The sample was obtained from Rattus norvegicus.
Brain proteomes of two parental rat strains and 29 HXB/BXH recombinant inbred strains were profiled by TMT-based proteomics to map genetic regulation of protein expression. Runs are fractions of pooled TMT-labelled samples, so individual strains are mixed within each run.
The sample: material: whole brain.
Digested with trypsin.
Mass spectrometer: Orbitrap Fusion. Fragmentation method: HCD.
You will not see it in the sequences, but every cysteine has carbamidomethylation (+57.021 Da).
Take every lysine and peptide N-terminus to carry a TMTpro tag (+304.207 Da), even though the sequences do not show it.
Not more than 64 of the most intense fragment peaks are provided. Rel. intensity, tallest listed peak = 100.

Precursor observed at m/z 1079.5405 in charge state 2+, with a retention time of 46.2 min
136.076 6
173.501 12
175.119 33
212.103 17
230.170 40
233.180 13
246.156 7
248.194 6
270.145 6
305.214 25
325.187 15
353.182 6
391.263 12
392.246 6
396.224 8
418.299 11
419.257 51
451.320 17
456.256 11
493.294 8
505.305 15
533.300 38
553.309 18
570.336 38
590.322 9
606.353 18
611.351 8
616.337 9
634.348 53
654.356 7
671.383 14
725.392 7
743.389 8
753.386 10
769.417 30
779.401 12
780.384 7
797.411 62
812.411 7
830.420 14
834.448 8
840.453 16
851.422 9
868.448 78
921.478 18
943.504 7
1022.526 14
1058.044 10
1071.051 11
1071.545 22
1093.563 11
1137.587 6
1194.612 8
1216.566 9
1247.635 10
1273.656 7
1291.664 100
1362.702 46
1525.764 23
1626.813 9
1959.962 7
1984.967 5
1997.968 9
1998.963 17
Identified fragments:
immonium Y 136.076
whole tag 305.214
b1 392.246
y1 451.320
b2 493.294
y2 611.351
y3 725.392
b4 743.389
b5-H2O 812.411
b5 830.420
b6 943.504
First choice: STYSSLPDDYNCK
How sure: 90%
Modified residues: only the fixed ones | Precursor error: +5.5 ppm | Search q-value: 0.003 | Order taken from the database: Y3-S4, P7-Y10
Apparently also in the isolation window: NNTYAPTATSYTPNLAR/2 at m/z 1080.05, with y1 175.119, y2 246.156, b2 533.300, y5 570.336, b3 634.348, y6 671.383, b4 797.411, y7 834.448, b5 868.448, y8 921.478, y9 1022.526, y10 1093.563, b8 1137.587, y11 1194.612, y12 1291.664, y13 1362.702, y14 1525.764, y15 1626.813